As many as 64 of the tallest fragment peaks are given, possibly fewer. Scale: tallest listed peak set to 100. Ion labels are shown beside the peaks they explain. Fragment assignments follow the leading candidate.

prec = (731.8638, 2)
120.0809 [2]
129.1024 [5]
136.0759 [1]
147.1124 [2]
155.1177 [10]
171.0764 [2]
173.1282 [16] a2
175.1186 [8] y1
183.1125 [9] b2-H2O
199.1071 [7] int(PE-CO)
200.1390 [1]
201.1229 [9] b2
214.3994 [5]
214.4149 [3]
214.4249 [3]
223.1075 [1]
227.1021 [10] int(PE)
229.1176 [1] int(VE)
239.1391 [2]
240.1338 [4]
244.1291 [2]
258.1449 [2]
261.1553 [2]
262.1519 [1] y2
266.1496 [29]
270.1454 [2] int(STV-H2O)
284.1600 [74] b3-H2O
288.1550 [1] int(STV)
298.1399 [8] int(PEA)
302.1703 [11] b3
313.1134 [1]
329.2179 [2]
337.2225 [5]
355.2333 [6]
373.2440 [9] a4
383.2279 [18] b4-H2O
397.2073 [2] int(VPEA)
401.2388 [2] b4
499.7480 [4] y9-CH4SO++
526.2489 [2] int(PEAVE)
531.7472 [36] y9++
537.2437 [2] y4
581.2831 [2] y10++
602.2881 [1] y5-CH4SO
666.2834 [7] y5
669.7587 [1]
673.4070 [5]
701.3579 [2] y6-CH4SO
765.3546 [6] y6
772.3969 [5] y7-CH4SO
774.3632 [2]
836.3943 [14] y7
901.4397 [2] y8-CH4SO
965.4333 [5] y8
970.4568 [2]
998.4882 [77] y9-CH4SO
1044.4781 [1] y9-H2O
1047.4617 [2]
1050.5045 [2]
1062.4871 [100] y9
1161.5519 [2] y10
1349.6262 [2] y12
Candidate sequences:
  ISTVPEAVEM(ox)QSR (99%)
Mods: oxidation on M10 | Formula: C60H103N17O23S | Bonds covered: 11 of 12 | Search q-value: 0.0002 | Observed mass: 1461.713 Da

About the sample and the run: Enzyme: trypsin. These spectra were measured on Q Exactive HF.